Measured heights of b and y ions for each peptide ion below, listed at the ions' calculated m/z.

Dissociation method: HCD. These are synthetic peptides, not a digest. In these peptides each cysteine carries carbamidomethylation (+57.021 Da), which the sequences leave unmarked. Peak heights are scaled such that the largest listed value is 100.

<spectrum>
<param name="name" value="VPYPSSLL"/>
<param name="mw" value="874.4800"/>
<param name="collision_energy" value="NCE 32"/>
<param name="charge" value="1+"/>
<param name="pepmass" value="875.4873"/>
<moz>132.102 197.128 245.186 332.218 360.192 419.250 457.245 516.303 544.277 631.309 679.366 744.393 776.419</moz>
<RelativeIntensity>1 28 4 4 14 3 7 100 4 4 14 5 13</RelativeIntensity>
<assignment>"y1" "b2" "y2" "y3" "b3" "y4" "b4" "y5" "b5" "b6" "y6" "b7" "y7"</assignment>
</spectrum>

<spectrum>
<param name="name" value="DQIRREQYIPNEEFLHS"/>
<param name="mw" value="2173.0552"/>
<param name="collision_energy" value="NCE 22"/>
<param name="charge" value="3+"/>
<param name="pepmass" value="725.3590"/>
<moz>106.050 243.109 356.193 399.714 486.725 503.261 601.817 632.304 707.365 771.887 836.408 909.942 966.484 972.442</moz>
<RelativeIntensity>1 63 9 5 3 6 13 4 13 9 24 24 100 6</RelativeIntensity>
<assignment>"y1" "y2" "y3" "b6^2+" "y8^2+" "y4" "b9^2+" "y5" "b11^2+" "b12^2+" "b13^2+" "b14^2+" "b15^2+" "y8"</assignment>
</spectrum>

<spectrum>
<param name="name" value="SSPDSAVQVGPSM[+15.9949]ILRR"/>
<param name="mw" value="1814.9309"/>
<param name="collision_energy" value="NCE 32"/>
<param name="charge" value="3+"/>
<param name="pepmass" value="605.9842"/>
<moz>166.114 175.071 175.119 331.220 444.758 473.269 522.803 586.832 636.366 671.885 715.401 772.914 821.441 864.957</moz>
<RelativeIntensity>2 23 21 1 4 25 20 45 41 27 100 79 64 1</RelativeIntensity>
<assignment>"y2^2+" "b2" "y1" "y2" "y7^2+" "y8^2+" "y9^2+" "y10^2+" "y11^2+" "y12^2+" "y13^2+" "y14^2+" "y15^2+" "y16^2+"</assignment>
</spectrum>